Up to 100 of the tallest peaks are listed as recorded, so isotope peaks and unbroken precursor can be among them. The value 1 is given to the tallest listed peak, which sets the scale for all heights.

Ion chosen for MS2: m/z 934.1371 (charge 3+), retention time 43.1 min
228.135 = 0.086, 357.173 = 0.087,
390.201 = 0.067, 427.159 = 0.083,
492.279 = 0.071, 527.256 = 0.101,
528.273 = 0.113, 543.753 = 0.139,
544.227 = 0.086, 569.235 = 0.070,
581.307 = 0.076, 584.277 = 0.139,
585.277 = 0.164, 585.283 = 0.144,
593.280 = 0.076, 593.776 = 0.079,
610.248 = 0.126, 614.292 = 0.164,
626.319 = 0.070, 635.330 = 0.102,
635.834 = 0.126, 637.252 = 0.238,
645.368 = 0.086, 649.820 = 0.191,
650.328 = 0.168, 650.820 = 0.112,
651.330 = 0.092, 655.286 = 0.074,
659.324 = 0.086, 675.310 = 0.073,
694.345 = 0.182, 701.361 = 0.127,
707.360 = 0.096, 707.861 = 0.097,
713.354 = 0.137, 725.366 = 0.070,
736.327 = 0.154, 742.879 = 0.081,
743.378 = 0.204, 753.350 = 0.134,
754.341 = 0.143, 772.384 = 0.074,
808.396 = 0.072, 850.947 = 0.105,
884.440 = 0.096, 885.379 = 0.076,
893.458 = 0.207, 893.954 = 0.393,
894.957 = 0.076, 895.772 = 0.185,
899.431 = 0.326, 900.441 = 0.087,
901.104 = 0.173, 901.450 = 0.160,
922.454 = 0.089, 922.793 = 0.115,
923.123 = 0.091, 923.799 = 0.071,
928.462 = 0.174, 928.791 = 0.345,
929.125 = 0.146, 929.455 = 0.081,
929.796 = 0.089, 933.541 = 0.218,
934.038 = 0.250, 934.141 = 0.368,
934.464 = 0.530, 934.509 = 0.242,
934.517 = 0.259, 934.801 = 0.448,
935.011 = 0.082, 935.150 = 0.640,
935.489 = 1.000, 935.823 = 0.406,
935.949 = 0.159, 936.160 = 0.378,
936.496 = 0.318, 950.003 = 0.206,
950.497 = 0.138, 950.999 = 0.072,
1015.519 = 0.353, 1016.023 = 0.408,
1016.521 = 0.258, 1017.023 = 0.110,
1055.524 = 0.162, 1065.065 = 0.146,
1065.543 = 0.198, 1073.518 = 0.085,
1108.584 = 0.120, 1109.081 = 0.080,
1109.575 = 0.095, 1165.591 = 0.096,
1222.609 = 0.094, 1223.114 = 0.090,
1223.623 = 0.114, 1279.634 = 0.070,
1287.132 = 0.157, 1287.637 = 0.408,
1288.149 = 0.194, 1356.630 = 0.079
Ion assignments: 390.201 y4, 527.256 y5, 614.292 y6, 713.354 y7, 899.431 y8, 1055.524 y10, 528.273 y10^2, 635.330 y12^2, 707.360 y14^2, 742.879 y15^2, 893.458 y18^2, 950.003 y19^2, 1015.519 y20^2, 1065.065 y21^2, 1108.584 y22^2, 1165.591 y23^2, 1222.609 y24^2, 1287.132 y25^2, 901.104 y26^3, 228.135 b2, 357.173 b3, 626.319 y12-H2O^2, 884.440 y18-H2O^2, 753.350 b7-H2O, 754.341 b7-NH3, 885.379 b8-NH3, 928.462 prec-NH3^3, 635.834 y12^2 iso1, 707.861 y14^2 iso1, 893.954 y18^2 iso1, 900.441 y8 iso1, 928.791 prec-NH3^3 iso1, 929.125 prec-NH3^3 iso2, 929.455 prec-NH3^3 iso3, 950.497 y19^2 iso1, 950.999 y19^2 iso2, 1016.023 y20^2 iso1, 1016.521 y20^2 iso2, 1017.023 y20^2 iso3, 1109.081 y22^2 iso1, 1109.575 y22^2 iso2, 1223.114 y24^2 iso1, 1223.623 y24^2 iso2, 1287.637 y25^2 iso1, 1288.149 y25^2 iso2
Top candidate: VQENNSVMLSTLAGSTLGVWVSHGEGK
Estimated probability: 99%
Molecular formula: C120H194N34O41S
Theoretical neutral mass: 2799.3861 Da
Share of listed intensity explained: 41%
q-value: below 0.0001
Protein match: Phosphoribosylformylglycinamidine synthase (purL, A0ABY0LTL3)
Precursor neutral mass: 2799.389 Da
Residues whose order the peaks leave open: S10-L12, G14-S15, T16-L17, G18-V19, G24-K27

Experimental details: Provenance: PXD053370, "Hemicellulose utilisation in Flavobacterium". Organism(s): Flavobacterium sp. F52. The sample: strain: DSM2064 (UW101); material: whole cells; medium: minimal A medium with xyloglucan. Proteins were cut into peptides with trypsin. These spectra were measured on Orbitrap Fusion.